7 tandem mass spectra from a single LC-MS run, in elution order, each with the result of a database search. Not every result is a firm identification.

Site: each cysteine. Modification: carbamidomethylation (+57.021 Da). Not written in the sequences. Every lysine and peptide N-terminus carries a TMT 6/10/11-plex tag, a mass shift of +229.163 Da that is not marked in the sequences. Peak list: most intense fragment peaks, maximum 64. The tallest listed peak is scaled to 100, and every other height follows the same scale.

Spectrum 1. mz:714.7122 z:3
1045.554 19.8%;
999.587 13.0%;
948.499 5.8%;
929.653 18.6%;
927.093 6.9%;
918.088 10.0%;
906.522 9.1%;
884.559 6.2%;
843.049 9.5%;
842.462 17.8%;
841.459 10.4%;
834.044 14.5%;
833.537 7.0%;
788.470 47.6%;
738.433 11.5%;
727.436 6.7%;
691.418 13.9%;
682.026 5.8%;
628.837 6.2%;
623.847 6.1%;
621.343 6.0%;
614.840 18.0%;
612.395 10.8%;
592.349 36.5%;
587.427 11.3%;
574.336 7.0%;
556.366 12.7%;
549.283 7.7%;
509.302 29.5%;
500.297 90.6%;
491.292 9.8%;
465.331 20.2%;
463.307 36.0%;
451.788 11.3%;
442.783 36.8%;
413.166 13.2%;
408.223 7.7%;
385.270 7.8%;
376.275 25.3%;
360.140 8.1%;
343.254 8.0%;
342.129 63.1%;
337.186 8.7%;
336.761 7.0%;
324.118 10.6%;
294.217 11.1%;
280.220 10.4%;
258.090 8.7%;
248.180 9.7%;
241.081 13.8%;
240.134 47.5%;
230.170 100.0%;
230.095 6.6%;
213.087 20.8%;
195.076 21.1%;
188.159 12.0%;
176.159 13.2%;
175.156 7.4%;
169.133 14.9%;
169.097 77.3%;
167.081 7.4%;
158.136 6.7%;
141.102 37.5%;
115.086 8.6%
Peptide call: KLS[+79.9663]DDPCPVESK
Estimated confidence: confident, 98%
Precursor mass error: +4.6 ppm | From protein: Mediator of RNA polymerase II transcription subunit 14 (MED14, O60244) | Stretches of unproven order: L2-D5
Explained peaks:
1045.554 19.8% (y7);
999.587 13.0% (b5-H3PO4);
948.499 5.8% (y6);
929.653 18.6% (?);
927.093 6.9% (?);
918.088 10.0% (?);
906.522 9.1% (?);
884.559 6.2% (b4-H3PO4);
843.049 9.5% (?);
842.462 17.8% (?);
841.459 10.4% (?);
834.044 14.5% (?);
833.537 7.0% (?);
788.470 47.6% (y5);
738.433 11.5% (?);
727.436 6.7% (?);
691.418 13.9% (y4);
682.026 5.8% (?);
628.837 6.2% (b7-H3PO4 2+);
623.847 6.1% (?);
621.343 6.0% (?);
614.840 18.0% (?);
612.395 10.8% (?);
592.349 36.5% (y3);
587.427 11.3% (b1);
574.336 7.0% (y3-H2O);
556.366 12.7% (?);
549.283 7.7% (b5 2+);
509.302 29.5% (?);
500.297 90.6% (b5-H3PO4 2+);
491.292 9.8% (?);
465.331 20.2% (?);
463.307 36.0% (y2);
451.788 11.3% (?);
442.783 36.8% (b4-H3PO4 2+);
413.166 13.2% (?);
408.223 7.7% (?);
385.270 7.8% (b3-H3PO4 2+);
376.275 25.3% (y1);
360.140 8.1% (?);
343.254 8.0% (?);
342.129 63.1% (?);
337.186 8.7% (?);
336.761 7.0% (?);
324.118 10.6% (?);
294.217 11.1% (b1 2+);
280.220 10.4% (?);
258.090 8.7% (?);
248.180 9.7% (?);
241.081 13.8% (?);
240.134 47.5% (?);
230.170 100.0% (tag ion);
230.095 6.6% (?);
213.087 20.8% (?);
195.076 21.1% (?);
188.159 12.0% (?);
176.159 13.2% (?);
175.156 7.4% (?);
169.133 14.9% (?);
169.097 77.3% (?);
167.081 7.4% (?);
158.136 6.7% (?);
141.102 37.5% (?);
115.086 8.6% (?)

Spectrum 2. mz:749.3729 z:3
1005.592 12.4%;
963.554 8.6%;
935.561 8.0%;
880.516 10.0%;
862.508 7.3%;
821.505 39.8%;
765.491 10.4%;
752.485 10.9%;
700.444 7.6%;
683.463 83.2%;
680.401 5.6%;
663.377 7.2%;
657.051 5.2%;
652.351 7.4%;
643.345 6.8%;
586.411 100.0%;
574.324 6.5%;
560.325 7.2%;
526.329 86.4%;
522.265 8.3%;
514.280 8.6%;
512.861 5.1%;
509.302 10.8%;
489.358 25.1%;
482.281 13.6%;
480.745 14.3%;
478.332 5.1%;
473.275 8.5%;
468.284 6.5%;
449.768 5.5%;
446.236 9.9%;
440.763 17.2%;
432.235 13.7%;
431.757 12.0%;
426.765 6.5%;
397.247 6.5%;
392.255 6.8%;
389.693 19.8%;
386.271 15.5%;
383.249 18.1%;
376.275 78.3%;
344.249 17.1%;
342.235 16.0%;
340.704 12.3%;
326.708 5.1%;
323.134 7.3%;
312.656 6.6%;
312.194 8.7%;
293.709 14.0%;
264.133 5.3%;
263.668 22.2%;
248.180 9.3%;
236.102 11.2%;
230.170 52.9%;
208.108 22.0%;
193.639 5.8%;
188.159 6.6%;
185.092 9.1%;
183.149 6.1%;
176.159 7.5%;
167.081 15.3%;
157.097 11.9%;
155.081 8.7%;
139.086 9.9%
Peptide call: RAS[+79.9663]PGLSM[+15.9949]PSSS[+79.9663]PPIK
Estimated confidence: likely, 80%
Lower-ranked matches: RAS[+79.9663]PGLSM[+15.9949]PSS[+79.9663]SPPIK (unlikely, 10%); RAS[+79.9663]PGLSM[+15.9949]PS[+79.9663]SSPPIK (unlikely, 10%)
From protein: Krueppel-like factor 3 (KLF3, P57682)
Explained peaks for the first candidate:
1005.592 12.4% (?);
963.554 8.6% (?);
935.561 8.0% (?);
880.516 10.0% (b7-H3PO4);
862.508 7.3% (?);
821.505 39.8% (?);
765.491 10.4% (?);
752.485 10.9% (y5-H3PO4);
700.444 7.6% (?);
683.463 83.2% (y4);
680.401 5.6% (b5-H3PO4);
663.377 7.2% (?);
657.051 5.2% (?);
652.351 7.4% (?);
643.345 6.8% (?);
586.411 100.0% (y3);
574.324 6.5% (?);
560.325 7.2% (?);
526.329 86.4% (b3-H3PO4);
522.265 8.3% (?);
514.280 8.6% (b8-H3PO4 2+);
512.861 5.1% (?);
509.302 10.8% (?);
489.358 25.1% (y2);
482.281 13.6% (?);
480.745 14.3% (b7-H2O 2+);
478.332 5.1% (?);
473.275 8.5% (?);
468.284 6.5% (?);
449.768 5.5% (?);
446.236 9.9% (b6 2+);
440.763 17.2% (b7-H3PO4 2+);
432.235 13.7% (?);
431.757 12.0% (?);
426.765 6.5% (?);
397.247 6.5% (b6-H3PO4 2+);
392.255 6.8% (?);
389.693 19.8% (b5 2+);
386.271 15.5% (b1);
383.249 18.1% (?);
376.275 78.3% (y1);
344.249 17.1% (?);
342.235 16.0% (y4 2+);
340.704 12.3% (b5-H3PO4 2+);
326.708 5.1% (?);
323.134 7.3% (?);
312.656 6.6% (b3 2+);
312.194 8.7% (b4-H3PO4 2+);
293.709 14.0% (y3 2+);
264.133 5.3% (?);
263.668 22.2% (b3-H3PO4 2+);
248.180 9.3% (?);
236.102 11.2% (?);
230.170 52.9% (tag ion);
208.108 22.0% (?);
193.639 5.8% (b1 2+);
188.159 6.6% (?);
185.092 9.1% (int. PS);
183.149 6.1% (?);
176.159 7.5% (?);
167.081 15.3% (int. PS-H2O);
157.097 11.9% (int. PS-CO);
155.081 8.7% (int. PG);
139.086 9.9% (?)

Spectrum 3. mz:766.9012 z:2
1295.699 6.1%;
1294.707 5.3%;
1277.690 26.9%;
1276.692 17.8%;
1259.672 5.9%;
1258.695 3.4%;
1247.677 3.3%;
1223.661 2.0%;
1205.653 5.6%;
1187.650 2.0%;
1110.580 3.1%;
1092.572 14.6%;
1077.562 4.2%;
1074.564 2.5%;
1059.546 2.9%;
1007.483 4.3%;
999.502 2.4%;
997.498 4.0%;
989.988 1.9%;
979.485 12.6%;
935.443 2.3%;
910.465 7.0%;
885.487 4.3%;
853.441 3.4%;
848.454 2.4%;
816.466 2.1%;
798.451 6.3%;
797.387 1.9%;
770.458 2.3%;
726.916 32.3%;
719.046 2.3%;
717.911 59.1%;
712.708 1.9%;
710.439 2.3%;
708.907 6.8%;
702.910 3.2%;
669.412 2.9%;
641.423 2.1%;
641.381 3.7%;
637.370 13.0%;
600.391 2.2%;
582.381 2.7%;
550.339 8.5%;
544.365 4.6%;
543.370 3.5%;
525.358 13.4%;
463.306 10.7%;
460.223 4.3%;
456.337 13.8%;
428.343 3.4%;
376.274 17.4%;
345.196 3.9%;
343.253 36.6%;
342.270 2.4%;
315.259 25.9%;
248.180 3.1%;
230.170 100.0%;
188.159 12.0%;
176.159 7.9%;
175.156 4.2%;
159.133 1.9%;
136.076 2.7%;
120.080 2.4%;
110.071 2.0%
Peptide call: LLS[+79.9663]GSESSSK
Estimated confidence: probable, 90%
Lower-ranked matches: LLSGS[+79.9663]ESSSK (unlikely, 5%)
Precursor mass error: -1.4 ppm | From protein: Protein FAM133B (FAM133B, Q5BKY9) | Stretches of unproven order: S5-E6
Explained peaks for the first candidate:
1295.699 6.1% (?);
1294.707 5.3% (?);
1277.690 26.9% (?);
1276.692 17.8% (?);
1259.672 5.9% (?);
1258.695 3.4% (?);
1247.677 3.3% (?);
1223.661 2.0% (?);
1205.653 5.6% (?);
1187.650 2.0% (?);
1110.580 3.1% (?);
1092.572 14.6% (y9-H3PO4);
1077.562 4.2% (?);
1074.564 2.5% (?);
1059.546 2.9% (b9-H3PO4);
1007.483 4.3% (?);
999.502 2.4% (?);
997.498 4.0% (?);
989.988 1.9% (?);
979.485 12.6% (y8-H3PO4);
935.443 2.3% (?);
910.465 7.0% (y7);
885.487 4.3% (b7-H3PO4);
853.441 3.4% (y6);
848.454 2.4% (?);
816.466 2.1% (?);
798.451 6.3% (b6-H3PO4);
797.387 1.9% (?);
770.458 2.3% (?);
726.916 32.3% (?);
719.046 2.3% (?);
717.911 59.1% (precursor-H3PO4 2+);
712.708 1.9% (?);
710.439 2.3% (?);
708.907 6.8% (?);
702.910 3.2% (?);
669.412 2.9% (b5-H3PO4);
641.423 2.1% (?);
641.381 3.7% (?);
637.370 13.0% (y4);
600.391 2.2% (?);
582.381 2.7% (b4-H3PO4);
550.339 8.5% (y3);
544.365 4.6% (?);
543.370 3.5% (?);
525.358 13.4% (b3-H3PO4);
463.306 10.7% (y2);
460.223 4.3% (?);
456.337 13.8% (b2);
428.343 3.4% (a2);
376.274 17.4% (y1);
345.196 3.9% (?);
343.253 36.6% (b1);
342.270 2.4% (?);
315.259 25.9% (a1);
248.180 3.1% (?);
230.170 100.0% (tag ion);
188.159 12.0% (?);
176.159 7.9% (?);
175.156 4.2% (?);
159.133 1.9% (?);
136.076 2.7% (?);
120.080 2.4% (?);
110.071 2.0% (?)

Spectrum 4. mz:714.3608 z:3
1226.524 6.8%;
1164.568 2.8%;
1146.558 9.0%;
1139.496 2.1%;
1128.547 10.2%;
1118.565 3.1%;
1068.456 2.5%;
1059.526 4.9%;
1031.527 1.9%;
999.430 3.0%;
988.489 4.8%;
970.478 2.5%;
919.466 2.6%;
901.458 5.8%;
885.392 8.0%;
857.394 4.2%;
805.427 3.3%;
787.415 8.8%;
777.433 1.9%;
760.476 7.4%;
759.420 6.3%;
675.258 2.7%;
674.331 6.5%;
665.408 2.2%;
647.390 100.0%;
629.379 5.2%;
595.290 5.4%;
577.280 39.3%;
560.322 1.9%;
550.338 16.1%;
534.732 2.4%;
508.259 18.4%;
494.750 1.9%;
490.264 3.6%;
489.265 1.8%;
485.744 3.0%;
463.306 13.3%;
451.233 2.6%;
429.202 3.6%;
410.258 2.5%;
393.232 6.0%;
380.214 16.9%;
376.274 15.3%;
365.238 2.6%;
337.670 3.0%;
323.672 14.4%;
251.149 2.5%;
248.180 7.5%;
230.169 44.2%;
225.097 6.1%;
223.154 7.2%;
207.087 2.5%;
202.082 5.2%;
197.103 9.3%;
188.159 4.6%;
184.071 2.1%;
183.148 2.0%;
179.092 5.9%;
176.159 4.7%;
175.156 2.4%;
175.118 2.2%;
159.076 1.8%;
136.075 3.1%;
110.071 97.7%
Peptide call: YDS[+79.9663]PINSASHIPSSK
Estimated confidence: confident, 99%
Precursor mass error: -0.1 ppm | From protein: Actin-binding LIM protein 1 (ABLIM1, O14639) | Stretches of unproven order: P4-I5, S7-H10
Explained peaks:
1226.524 6.8% (b9-H2O);
1164.568 2.8% (?);
1146.558 9.0% (b9-H3PO4);
1139.496 2.1% (b8-H2O);
1128.547 10.2% (?);
1118.565 3.1% (?);
1068.456 2.5% (b7-H2O);
1059.526 4.9% (b8-H3PO4);
1031.527 1.9% (?);
999.430 3.0% (b6);
988.489 4.8% (b7-H3PO4);
970.478 2.5% (?);
919.466 2.6% (?);
901.458 5.8% (b6-H3PO4);
885.392 8.0% (b5);
857.394 4.2% (a5);
805.427 3.3% (?);
787.415 8.8% (b5-H3PO4);
777.433 1.9% (?);
760.476 7.4% (y5);
759.420 6.3% (?);
675.258 2.7% (b3);
674.331 6.5% (b4-H3PO4);
665.408 2.2% (?);
647.390 100.0% (y4);
629.379 5.2% (y4-H2O);
595.290 5.4% (?);
577.280 39.3% (b3-H3PO4);
560.322 1.9% (?);
550.338 16.1% (y3);
534.732 2.4% (?);
508.259 18.4% (b2);
494.750 1.9% (?);
490.264 3.6% (?);
489.265 1.8% (?);
485.744 3.0% (?);
463.306 13.3% (y2);
451.233 2.6% (?);
429.202 3.6% (?);
410.258 2.5% (?);
393.232 6.0% (b1);
380.214 16.9% (?);
376.274 15.3% (y1);
365.238 2.6% (a1);
337.670 3.0% (?);
323.672 14.4% (?);
251.149 2.5% (int. HI);
248.180 7.5% (?);
230.169 44.2% (tag ion);
225.097 6.1% (int. SH);
223.154 7.2% (y2-H2O 2+);
207.087 2.5% (int. SH-H2O);
202.082 5.2% (int. NS);
197.103 9.3% (int. SH-CO);
188.159 4.6% (?);
184.071 2.1% (int. NS-H2O);
183.148 2.0% (?);
179.092 5.9% (?);
176.159 4.7% (?);
175.156 2.4% (?);
175.118 2.2% (?);
159.076 1.8% (int. SA);
136.075 3.1% (Y immonium);
110.071 97.7% (H immonium)

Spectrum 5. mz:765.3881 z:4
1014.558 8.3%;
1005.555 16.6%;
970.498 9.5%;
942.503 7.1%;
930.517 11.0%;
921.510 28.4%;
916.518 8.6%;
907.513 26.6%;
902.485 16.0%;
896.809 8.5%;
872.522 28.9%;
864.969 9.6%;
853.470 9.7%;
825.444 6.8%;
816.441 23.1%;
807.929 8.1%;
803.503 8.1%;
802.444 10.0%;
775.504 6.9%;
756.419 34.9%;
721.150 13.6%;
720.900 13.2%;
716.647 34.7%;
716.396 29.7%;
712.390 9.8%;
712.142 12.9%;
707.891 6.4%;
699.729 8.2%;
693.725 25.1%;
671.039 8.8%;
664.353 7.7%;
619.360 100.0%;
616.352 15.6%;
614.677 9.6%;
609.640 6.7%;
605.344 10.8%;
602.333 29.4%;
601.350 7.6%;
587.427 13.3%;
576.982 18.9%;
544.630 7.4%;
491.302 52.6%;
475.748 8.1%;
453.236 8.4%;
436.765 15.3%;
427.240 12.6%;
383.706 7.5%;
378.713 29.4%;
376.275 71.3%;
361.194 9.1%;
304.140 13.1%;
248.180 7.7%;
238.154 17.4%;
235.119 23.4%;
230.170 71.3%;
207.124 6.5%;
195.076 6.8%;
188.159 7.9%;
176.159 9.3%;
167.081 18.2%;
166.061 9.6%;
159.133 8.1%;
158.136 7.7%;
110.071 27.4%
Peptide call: KSES[+79.9663]PFRETEPLVS[+79.9663]PHQDK
Estimated confidence: confident, 98%
Precursor mass error: +1.7 ppm | From protein: Histone-lysine N-methyltransferase SETD2 (SETD2, Q9BYW2) | Stretches of unproven order: S2-E3, P5-P11, L12-S14
Explained peaks:
1014.558 8.3% (?);
1005.555 16.6% (?);
970.498 9.5% (b4);
942.503 7.1% (a4);
930.517 11.0% (?);
921.510 28.4% (b12-H3PO4 2+);
916.518 8.6% (?);
907.513 26.6% (?);
902.485 16.0% (?);
896.809 8.5% (?);
872.522 28.9% (b4-H3PO4);
864.969 9.6% (b11-H3PO4 2+);
853.470 9.7% (y5);
825.444 6.8% (?);
816.441 23.1% (b10-H3PO4 2+);
807.929 8.1% (?);
803.503 8.1% (b3);
802.444 10.0% (?);
775.504 6.9% (a3);
756.419 34.9% (y4);
721.150 13.6% (?);
720.900 13.2% (?);
716.647 34.7% (?);
716.396 29.7% (?);
712.390 9.8% (?);
712.142 12.9% (?);
707.891 6.4% (?);
699.729 8.2% (?);
693.725 25.1% (?);
671.039 8.8% (?);
664.353 7.7% (?);
619.360 100.0% (y3);
616.352 15.6% (y9-H3PO4 2+);
614.677 9.6% (?);
609.640 6.7% (b11 3+);
605.344 10.8% (?);
602.333 29.4% (y3-NH3);
601.350 7.6% (y3-H2O);
587.427 13.3% (b1);
576.982 18.9% (?);
544.630 7.4% (?);
491.302 52.6% (y2);
475.748 8.1% (?);
453.236 8.4% (?);
436.765 15.3% (b4-H3PO4 2+);
427.240 12.6% (y5 2+);
383.706 7.5% (?);
378.713 29.4% (y4 2+);
376.275 71.3% (y1);
361.194 9.1% (?);
304.140 13.1% (?);
248.180 7.7% (?);
238.154 17.4% (?);
235.119 23.4% (int. PH);
230.170 71.3% (tag ion);
207.124 6.5% (int. PH-CO);
195.076 6.8% (?);
188.159 7.9% (?);
176.159 9.3% (?);
167.081 18.2% (?);
166.061 9.6% (?);
159.133 8.1% (?);
158.136 7.7% (?);
110.071 27.4% (H immonium)

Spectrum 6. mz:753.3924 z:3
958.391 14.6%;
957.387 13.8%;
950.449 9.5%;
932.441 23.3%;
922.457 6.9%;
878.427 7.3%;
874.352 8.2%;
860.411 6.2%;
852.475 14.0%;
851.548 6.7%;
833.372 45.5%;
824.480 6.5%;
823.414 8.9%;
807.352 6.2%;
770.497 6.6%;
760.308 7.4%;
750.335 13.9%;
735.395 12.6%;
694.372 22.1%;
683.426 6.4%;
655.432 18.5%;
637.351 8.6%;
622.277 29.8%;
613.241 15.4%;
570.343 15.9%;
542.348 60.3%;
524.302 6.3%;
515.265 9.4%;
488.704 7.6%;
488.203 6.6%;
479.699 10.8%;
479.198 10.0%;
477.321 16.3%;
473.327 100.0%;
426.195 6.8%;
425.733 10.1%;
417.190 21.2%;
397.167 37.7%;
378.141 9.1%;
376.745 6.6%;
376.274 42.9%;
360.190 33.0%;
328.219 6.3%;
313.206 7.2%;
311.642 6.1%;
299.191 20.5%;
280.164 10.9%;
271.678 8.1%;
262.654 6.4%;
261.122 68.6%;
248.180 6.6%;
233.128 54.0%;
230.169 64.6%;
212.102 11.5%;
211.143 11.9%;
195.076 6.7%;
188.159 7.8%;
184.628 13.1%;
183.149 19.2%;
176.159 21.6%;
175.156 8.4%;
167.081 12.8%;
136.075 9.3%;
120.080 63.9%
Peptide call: S[+79.9663]PQQTVPYVVPLS[+79.9663]PK
Estimated confidence: confident, 99%
Precursor mass error: -0.6 ppm | From protein: Sex comb on midleg-like protein 2 (SCML2, Q9UQR0) | Stretches of unproven order: P2-Q3, T5-V6, P7-V10, P11-S13
Explained peaks:
958.391 14.6% (?);
957.387 13.8% (?);
950.449 9.5% (b6);
932.441 23.3% (b6-H2O);
922.457 6.9% (a6);
878.427 7.3% (?);
874.352 8.2% (?);
860.411 6.2% (?);
852.475 14.0% (b6-H3PO4);
851.548 6.7% (y6-H3PO4);
833.372 45.5% (b5-H2O);
824.480 6.5% (?);
823.414 8.9% (?);
807.352 6.2% (?);
770.497 6.6% (?);
760.308 7.4% (?);
750.335 13.9% (b4);
735.395 12.6% (y4-H2O);
694.372 22.1% (?);
683.426 6.4% (?);
655.432 18.5% (y4-H3PO4);
637.351 8.6% (?);
622.277 29.8% (b3);
613.241 15.4% (?);
570.343 15.9% (?);
542.348 60.3% (y3-H3PO4);
524.302 6.3% (b3-H3PO4);
515.265 9.4% (?);
488.704 7.6% (?);
488.203 6.6% (?);
479.699 10.8% (?);
479.198 10.0% (?);
477.321 16.3% (?);
473.327 100.0% (y2);
426.195 6.8% (?);
425.733 10.1% (y5 2+);
417.190 21.2% (?);
397.167 37.7% (b1);
378.141 9.1% (int. PLS[+79.9663]);
376.745 6.6% (y5-H3PO4 2+);
376.274 42.9% (y1);
360.190 33.0% (int. VPY);
328.219 6.3% (y4-H3PO4 2+);
313.206 7.2% (?);
311.642 6.1% (?);
299.191 20.5% (?);
280.164 10.9% (?);
271.678 8.1% (y3-H3PO4 2+);
262.654 6.4% (?);
261.122 68.6% (?);
248.180 6.6% (?);
233.128 54.0% (?);
230.169 64.6% (tag ion);
212.102 11.5% (?);
211.143 11.9% (?);
195.076 6.7% (?);
188.159 7.8% (?);
184.628 13.1% (?);
183.149 19.2% (?);
176.159 21.6% (?);
175.156 8.4% (?);
167.081 12.8% (?);
136.075 9.3% (Y immonium);
120.080 63.9% (?)

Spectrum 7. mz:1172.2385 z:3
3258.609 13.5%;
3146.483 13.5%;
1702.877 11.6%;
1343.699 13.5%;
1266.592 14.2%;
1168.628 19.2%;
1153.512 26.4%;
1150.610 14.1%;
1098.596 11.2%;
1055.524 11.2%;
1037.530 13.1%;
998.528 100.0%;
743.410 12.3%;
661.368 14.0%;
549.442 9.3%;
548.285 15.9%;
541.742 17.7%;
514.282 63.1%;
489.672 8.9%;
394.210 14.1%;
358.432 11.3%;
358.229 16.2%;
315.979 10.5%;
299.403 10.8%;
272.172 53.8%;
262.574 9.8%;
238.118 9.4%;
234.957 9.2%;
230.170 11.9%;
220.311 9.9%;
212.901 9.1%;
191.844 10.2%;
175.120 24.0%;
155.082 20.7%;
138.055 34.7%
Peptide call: QSS[+79.9663]PSTNAALPGPPAQLMDSSAVPGTALGTEPR
Estimated confidence: likely, 70%
Lower-ranked matches: QS[+79.9663]SPSTNAALPGPPAQLMDSSAVPGTALGTEPR (unlikely, 15%)
From protein: Helicase ARIP4 (RAD54L2, Q9Y4B4)
Explained peaks for the first candidate:
3258.609 13.5% (?);
3146.483 13.5% (?);
1702.877 11.6% (?);
1343.699 13.5% (?);
1266.592 14.2% (b10);
1168.628 19.2% (y12);
1153.512 26.4% (b9);
1150.610 14.1% (?);
1098.596 11.2% (?);
1055.524 11.2% (b9-H3PO4);
1037.530 13.1% (?);
998.528 100.0% (y10);
743.410 12.3% (y7);
661.368 14.0% (?);
549.442 9.3% (?);
548.285 15.9% (int. PGPPAQ);
541.742 17.7% (?);
514.282 63.1% (b3-H3PO4);
489.672 8.9% (?);
394.210 14.1% (int. PPAQ);
358.432 11.3% (?);
358.229 16.2% (b1);
315.979 10.5% (?);
299.403 10.8% (?);
272.172 53.8% (y2);
262.574 9.8% (?);
238.118 9.4% (?);
234.957 9.2% (?);
230.170 11.9% (tag ion);
220.311 9.9% (?);
212.901 9.1% (?);
191.844 10.2% (?);
175.120 24.0% (y1);
155.082 20.7% (int. PG);
138.055 34.7% (?)

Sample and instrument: The material is from Homo sapiens. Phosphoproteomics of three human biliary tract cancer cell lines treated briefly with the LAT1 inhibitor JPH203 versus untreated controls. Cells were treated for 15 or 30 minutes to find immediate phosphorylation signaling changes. The sample: material: biliary tract cancer cells; strain: KKU-213; time: 30 min; extract: Fe(III)-IMAC phosphopeptide enrichment. The protease here was trypsin. Data were collected on Q Exactive.